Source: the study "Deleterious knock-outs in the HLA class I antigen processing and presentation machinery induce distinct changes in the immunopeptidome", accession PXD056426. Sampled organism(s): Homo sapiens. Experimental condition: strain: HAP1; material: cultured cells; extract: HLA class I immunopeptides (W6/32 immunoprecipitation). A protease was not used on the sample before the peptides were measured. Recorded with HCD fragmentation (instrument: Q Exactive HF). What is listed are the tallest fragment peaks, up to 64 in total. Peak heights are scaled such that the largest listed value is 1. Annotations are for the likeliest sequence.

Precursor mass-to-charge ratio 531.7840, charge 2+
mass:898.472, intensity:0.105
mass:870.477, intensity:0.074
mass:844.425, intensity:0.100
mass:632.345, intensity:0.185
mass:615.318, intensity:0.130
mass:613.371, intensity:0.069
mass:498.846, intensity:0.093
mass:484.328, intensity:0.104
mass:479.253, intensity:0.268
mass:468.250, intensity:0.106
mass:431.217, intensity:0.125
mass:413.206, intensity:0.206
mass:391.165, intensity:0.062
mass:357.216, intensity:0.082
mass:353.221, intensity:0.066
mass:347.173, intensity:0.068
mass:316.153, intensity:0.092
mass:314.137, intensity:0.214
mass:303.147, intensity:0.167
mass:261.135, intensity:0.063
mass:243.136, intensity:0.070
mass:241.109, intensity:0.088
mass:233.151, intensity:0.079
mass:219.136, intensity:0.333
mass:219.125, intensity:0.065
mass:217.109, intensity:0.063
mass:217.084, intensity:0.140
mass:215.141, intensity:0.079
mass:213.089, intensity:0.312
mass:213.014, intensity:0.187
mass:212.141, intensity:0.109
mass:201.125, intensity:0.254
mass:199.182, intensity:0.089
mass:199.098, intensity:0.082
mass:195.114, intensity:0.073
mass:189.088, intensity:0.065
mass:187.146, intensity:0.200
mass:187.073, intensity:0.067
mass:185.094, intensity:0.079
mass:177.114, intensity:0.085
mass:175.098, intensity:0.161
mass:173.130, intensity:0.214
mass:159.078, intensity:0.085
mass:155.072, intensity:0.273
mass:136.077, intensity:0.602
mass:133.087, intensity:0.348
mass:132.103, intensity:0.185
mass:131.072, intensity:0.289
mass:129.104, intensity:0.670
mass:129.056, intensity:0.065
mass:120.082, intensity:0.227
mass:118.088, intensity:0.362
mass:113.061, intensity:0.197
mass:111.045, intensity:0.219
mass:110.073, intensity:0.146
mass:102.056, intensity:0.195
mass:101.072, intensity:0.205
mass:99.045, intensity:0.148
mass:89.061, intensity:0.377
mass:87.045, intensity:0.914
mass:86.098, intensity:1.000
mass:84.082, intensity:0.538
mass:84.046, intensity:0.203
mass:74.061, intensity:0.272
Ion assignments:
118.088	y1
219.136	y2
431.217	y4
357.216	b3
632.345	b5
844.425	b7
201.125	y2-18
316.153	y3-18
413.206	y4-18
615.318	b5-17
314.137	int PDT
391.165	int DFQ
74.061	immonium T
84.046	immonium Q-17
84.082	immonium K-17
86.098	immonium L/I
101.072	immonium Q
120.082	immonium F
Call: KLDFQPDTV - 99%
Modified residues: none; Calculated mass: 1061.5393 Da; Mass error: +13.3 ppm; Explained intensity: 36%; Bonds covered: 4 of 8; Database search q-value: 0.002; From protein: UPF0606 protein KIAA1549 (KIAA1549, Q9HCM3); Protein positions: 1328-1336; Order taken from the database: K1-D3, F4-Q5, P6-D7